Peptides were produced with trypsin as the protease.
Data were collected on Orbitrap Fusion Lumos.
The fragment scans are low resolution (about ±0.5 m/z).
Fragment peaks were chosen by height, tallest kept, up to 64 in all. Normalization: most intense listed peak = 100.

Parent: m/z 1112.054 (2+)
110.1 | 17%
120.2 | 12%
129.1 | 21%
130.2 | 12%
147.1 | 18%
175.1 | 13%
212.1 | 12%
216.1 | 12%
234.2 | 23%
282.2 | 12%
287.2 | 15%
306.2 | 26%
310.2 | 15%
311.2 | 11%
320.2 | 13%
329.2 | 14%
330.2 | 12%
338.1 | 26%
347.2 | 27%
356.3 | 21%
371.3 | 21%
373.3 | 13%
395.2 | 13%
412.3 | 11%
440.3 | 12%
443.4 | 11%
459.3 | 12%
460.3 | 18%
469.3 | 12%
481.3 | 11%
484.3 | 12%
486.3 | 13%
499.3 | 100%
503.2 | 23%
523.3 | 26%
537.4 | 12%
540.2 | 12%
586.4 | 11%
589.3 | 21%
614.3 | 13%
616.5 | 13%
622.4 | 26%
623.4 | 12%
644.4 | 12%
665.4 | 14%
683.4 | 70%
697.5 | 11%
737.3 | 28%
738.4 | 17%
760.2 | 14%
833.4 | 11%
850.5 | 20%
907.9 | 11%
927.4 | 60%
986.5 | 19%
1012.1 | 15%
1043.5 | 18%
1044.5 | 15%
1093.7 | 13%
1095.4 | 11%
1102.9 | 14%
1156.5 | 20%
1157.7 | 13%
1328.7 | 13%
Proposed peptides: {"ISHGEVDLSELGPNADELLSK": "99%"}
Calculated mass: 2222.1067 Da
Backbone bonds with an ion: 13 of 20
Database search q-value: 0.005
Residues whose order the peaks leave open: I1-S2, V6-D7, L8-E10, P13-D16
Assignments: 347.2 = y3+, 338.1 = b3+, 234.2 = y2+, 589.3 = y5+, 129.1 = y1-H2O+, 1156.5 = y11+, 850.5 = y16++, 986.5 = y9+, 1043.5 = y10+, 147.1 = y1+, 460.3 = y4+, 110.1 = H immonium, 738.4 = b7+, 1012.1 = y19++, 1044.5 = y10+ 13C, 310.2 = a3+, 329.2 = y3-H2O+, 1157.7 = y11+ 13C, 320.2 = b3-H2O+, 395.2 = b4+, 216.1 = y2-H2O+, 833.4 = b8-H2O+